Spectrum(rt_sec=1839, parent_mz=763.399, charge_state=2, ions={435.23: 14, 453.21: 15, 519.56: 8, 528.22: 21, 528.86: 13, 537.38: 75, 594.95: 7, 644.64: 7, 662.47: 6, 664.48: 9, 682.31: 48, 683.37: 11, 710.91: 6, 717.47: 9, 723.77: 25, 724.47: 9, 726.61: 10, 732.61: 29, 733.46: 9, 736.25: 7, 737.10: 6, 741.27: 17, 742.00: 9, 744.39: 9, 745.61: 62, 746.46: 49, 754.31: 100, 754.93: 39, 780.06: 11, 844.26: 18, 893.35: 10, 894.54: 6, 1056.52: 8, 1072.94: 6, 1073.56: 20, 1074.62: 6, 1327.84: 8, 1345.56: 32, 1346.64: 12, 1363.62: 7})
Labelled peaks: 435.23 (b4-18), 453.21 (b4), 528.22 (y4), 537.38 (y9^2+), 594.95 (y10^2+), 644.64 (y11^2+), 682.31 (y6), 683.37 (y6 M+1), 754.31 (precursor-18^2+), 844.26 (b7 or y7), 1056.52 (y9-17), 1073.56 (y9), 1074.62 (y9 M+1), 1345.56 (b12), 1346.64 (b12 M+1)
Candidate: HTVDQTR(+6)PGAFER(+6) (99%)
Modifications: a heavy SILAC label on R7 and a heavy SILAC label on R13 | Chemical formula: C52[13C]12H100N22O21 | Monoisotopic mass: 1524.7836 Da | Backbone bonds with an ion: 6 of 12 | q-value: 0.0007 | Protein: Prolow-density lipoprotein receptor-related protein 1 (Lrp1, Q91ZX7)

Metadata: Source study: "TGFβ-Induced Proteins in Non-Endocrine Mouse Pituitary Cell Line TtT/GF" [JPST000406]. Species of origin: Mus musculus. Conditions of this sample: strain: TtT/GF; material: cultured cells; silac mix: vehicle (light) and SB431542 TGFβ receptor I inhibitor (heavy); fraction: fraction 12. Cleavage enzyme: trypsin. Analysis was carried out on LTQ Orbitrap. Fragment tolerance: 0.5 m/z.